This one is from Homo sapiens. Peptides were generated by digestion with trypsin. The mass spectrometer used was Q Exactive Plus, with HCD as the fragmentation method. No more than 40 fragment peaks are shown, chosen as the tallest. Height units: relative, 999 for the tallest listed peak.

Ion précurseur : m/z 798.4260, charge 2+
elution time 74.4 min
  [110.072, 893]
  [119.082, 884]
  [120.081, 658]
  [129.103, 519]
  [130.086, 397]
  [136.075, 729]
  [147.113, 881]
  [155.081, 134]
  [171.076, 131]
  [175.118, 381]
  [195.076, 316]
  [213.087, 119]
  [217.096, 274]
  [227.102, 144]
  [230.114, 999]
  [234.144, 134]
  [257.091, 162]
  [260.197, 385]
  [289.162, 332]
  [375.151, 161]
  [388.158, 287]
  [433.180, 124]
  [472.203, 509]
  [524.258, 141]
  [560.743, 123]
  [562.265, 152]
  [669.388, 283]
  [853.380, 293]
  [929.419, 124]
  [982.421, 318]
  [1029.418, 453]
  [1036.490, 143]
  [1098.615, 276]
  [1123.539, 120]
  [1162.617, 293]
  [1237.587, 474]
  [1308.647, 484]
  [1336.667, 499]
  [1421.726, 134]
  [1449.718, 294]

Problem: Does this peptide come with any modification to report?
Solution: No modifications to list.

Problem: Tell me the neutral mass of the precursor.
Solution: Multiplying (m/z − 1.00728) by 2 gives a neutral mass of 1594.837 Da.

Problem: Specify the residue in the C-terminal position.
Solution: K, lysine.

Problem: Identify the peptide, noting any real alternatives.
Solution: EEFRPTIYSNVIK, 99%

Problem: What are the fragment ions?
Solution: {"120.081": "F immonium", "129.103": "y1-18", "130.086": "y1-17", "136.075": "Y immonium", "147.113": "y1", "260.197": "y2", "562.265": "b4", "669.388": "y11^2", "1036.490": "b8", "1123.539": "b9", "1237.587": "b10", "1336.667": "b11", "1449.718": "b12"}

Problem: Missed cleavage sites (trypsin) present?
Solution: Zero.

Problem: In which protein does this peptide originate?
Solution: Guanine nucleotide-binding protein subunit alpha-13 (GNA13, Q14344), residues 82 to 94.

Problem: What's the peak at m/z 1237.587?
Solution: The annotation at m/z 1237.587 is b10, which stands for the first 10 residues (EEFRPTIYSN), charge 1+.

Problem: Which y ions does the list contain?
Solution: y1, y2 and y11.